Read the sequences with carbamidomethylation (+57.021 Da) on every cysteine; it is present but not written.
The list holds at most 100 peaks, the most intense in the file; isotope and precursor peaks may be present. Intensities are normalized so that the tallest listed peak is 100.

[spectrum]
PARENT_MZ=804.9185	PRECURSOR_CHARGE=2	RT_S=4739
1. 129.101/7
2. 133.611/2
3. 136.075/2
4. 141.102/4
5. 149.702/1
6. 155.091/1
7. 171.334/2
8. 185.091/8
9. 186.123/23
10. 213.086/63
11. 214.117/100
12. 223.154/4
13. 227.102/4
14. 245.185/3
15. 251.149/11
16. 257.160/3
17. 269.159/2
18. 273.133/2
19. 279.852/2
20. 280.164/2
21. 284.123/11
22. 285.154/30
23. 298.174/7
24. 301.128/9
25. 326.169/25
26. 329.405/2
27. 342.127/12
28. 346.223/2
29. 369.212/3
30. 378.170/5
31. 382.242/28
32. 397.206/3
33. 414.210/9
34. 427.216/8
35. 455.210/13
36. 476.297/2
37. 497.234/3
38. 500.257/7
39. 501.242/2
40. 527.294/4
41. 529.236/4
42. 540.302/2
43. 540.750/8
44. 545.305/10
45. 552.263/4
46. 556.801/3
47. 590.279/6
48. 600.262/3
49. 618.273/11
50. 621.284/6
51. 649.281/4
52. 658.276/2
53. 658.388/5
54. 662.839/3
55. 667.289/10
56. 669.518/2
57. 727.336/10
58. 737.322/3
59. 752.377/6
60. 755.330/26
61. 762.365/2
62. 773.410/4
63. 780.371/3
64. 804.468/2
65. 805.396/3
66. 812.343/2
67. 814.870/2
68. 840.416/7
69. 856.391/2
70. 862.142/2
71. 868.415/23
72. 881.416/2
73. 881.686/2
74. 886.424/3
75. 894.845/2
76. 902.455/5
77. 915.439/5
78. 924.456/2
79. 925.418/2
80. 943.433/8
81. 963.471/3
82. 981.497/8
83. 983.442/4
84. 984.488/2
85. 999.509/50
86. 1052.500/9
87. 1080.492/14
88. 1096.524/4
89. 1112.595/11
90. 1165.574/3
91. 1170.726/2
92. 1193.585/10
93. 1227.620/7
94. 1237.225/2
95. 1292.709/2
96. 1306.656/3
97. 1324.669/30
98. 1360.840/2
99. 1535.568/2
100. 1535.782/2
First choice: (+43.01)-GLAPDLPEDLYHLI (0.99)
Formula: C74H113N17O23
Precursor mass error: +1.8 ppm
Explained intensity: 71%
Bond coverage: 11 of 13
From protein: Small ribosomal subunit protein uS15 (RPS13, P62277)
Order not shown by the fragments: G1-L2
Peak annotations: 214.117 -> b2, 213.086 -> int. PD, 999.509 -> y8, 1324.669 -> y11, 285.154 -> b3, 382.242 -> y3, 755.330 -> int. PEDLYH, 326.169 -> int. PDL, 186.123 -> a2, 455.210 -> int. DLPE, 342.127 -> int. PED, 251.149 -> int. HL, 1112.595 -> y9, 618.273 -> int. PEDLY, 284.123 -> int. APD, 667.289 -> int. PDLPED, 545.305 -> y4, 414.210 -> int. LYH, 301.128 -> int. YH, 185.091 -> int. PD-28, 981.497 -> y8-18, 1227.620 -> y10, 500.257 -> y8^2, 902.455 -> y7, 658.388 -> y5, 223.154 -> int. HL-28, 773.410 -> y6, 529.236 -> int. DLYH, 527.294 -> y4-18, 227.102 -> int. PE, 552.263 -> int. PDLPE, 1306.656 -> y11-18, 397.206 -> int. LAPD, 556.801 -> y9^2, 245.185 -> y2, 257.160 -> a3, 662.839 -> y11^2, 497.234 -> b5, 273.133 -> int. YH-28, 136.075 -> imm(Y)

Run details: The sample analysed here came from Homo sapiens. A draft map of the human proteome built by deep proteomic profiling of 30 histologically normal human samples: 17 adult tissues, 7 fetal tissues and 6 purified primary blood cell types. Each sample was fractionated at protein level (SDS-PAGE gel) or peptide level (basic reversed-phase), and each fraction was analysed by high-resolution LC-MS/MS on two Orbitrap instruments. Sample details: clinical group: histologically normal; time: fetal; material: testis; extract: basic reversed-phase peptide fractionation; method: basic reversed-phase fractionation, LTQ Orbitrap Elite; fraction: 09. Ion dissociation was performed by HCD.